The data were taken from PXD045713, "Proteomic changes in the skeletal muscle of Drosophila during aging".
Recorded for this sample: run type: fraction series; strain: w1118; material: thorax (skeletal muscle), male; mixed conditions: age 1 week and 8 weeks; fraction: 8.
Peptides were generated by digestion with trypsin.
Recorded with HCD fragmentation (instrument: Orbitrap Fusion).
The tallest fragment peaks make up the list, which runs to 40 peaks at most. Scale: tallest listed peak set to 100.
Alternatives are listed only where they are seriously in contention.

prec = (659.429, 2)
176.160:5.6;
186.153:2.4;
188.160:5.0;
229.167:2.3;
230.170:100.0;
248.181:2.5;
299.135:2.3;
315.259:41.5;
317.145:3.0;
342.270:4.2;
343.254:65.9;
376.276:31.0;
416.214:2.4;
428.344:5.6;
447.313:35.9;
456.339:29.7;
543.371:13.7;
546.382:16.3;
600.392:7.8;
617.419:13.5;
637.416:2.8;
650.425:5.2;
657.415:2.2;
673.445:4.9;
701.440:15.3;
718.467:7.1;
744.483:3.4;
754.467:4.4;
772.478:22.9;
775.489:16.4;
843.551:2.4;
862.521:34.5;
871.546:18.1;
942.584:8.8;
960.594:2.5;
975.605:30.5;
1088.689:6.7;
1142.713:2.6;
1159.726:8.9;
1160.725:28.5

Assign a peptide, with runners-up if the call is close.
(+229.16)-IISGTAVAK(+229.16)
Estimated probability: 99%

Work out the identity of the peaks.
376.28: y(1)
447.31: y(2)
546.38: y(3)
617.42: y(4)
718.47: y(5)
775.49: y(6)
862.52: y(7)
975.61: y(8)
343.25: b(1)
456.34: b(2)
543.37: b(3)
600.39: b(4)
701.44: b(5)
772.48: b(6)
871.55: b(7)
942.58: b(8)
754.47: b(6)-18
315.26: a(1)
428.34: a(2)
673.45: a(5)
744.48: a(6)
843.55: a(7)
650.43: prec-18(2+)
317.15: internal SGTA
230.17: whole tag

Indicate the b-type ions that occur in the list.
b1, b2, b3, b4, b5, b6, b7 and b8.

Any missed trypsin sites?
Missed sites: 0.

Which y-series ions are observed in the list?
y1, y2, y3, y4, y5, y6, y7 and y8.

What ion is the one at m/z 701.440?
Identity of m/z 701.440: b(5) - the first 5 residues (IISGT), charge 1+.